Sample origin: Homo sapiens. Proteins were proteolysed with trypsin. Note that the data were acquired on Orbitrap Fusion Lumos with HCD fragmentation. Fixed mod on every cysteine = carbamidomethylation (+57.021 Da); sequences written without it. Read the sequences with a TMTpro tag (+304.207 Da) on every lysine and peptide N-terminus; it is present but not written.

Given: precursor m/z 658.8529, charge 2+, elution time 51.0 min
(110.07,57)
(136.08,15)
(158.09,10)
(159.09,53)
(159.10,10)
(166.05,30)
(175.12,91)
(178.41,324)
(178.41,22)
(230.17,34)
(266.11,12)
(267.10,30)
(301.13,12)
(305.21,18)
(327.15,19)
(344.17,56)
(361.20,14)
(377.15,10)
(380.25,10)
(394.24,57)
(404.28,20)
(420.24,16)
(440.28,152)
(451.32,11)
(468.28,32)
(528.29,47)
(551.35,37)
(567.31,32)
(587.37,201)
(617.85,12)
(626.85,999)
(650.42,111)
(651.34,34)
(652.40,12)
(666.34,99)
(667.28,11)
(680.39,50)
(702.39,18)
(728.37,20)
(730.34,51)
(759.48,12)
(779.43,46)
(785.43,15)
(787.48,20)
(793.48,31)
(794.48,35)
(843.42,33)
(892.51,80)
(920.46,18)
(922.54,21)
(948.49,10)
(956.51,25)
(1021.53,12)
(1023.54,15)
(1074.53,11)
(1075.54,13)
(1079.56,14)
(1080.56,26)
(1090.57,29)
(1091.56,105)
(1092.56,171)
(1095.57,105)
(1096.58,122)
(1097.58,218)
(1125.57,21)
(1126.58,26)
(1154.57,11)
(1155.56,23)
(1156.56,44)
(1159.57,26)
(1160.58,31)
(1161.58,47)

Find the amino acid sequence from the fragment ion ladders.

The precursor is at m/z 658.8529, its charge is 2+, and its neutral mass is 1315.691 Da.

The y ions, taken from the C-terminus, build up from water plus a proton (19.018):
y1 175.12: +156.10 = R
y2 361.20: +186.08 = W
y4 587.37: +226.17 = tentatively L/I + L/I
y5 702.39: +115.02 = D
From the end of the y ladder to the whole peptide (MH+): 614.31 = a gap consistent with M(+15.99) + Y, after taking off the terminal +304.21

b series, reading in from the N-terminus, initial value a proton (1.007):
b1 468.28: +467.27 = Y with the terminal +304.21
b3 730.34: +262.06 = a gap consistent with D + M(+15.99)
b4 843.42: +113.08 = L/I
b5 956.51: +113.09 = L/I
Between the last b ion and the whole peptide (MH+ - H2O): 342.18 = a gap consistent with R + W

Across the two ladders, b 468.28 to the complement of y 702.39: 147.04 = M(+15.99)

The peptide matched here is YM[Oxidation]DLLWR; its mass is calculated as 1315.692 Da. The ladders do not distinguish L from I.

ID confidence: secure
Fragment ions: 175.12 y1+ | 361.20 y2+ | 587.37 y4+ | 702.39 y5+ | 468.28 b1+ | 730.34 b3+ | 843.42 b4+ | 956.51 b5+ | 158.09 y1-NH3+ | 344.17 y2-NH3+ | 785.43 y6-CH4SO+ | 666.34 b3-CH4SO+ | 779.43 b4-CH4SO+ | 892.51 b5-CH4SO+ | 440.28 a1+ | 626.85 prec-CH4SO++ | 136.08 Imm-Y | 159.09 Imm-W | 305.21 tag ion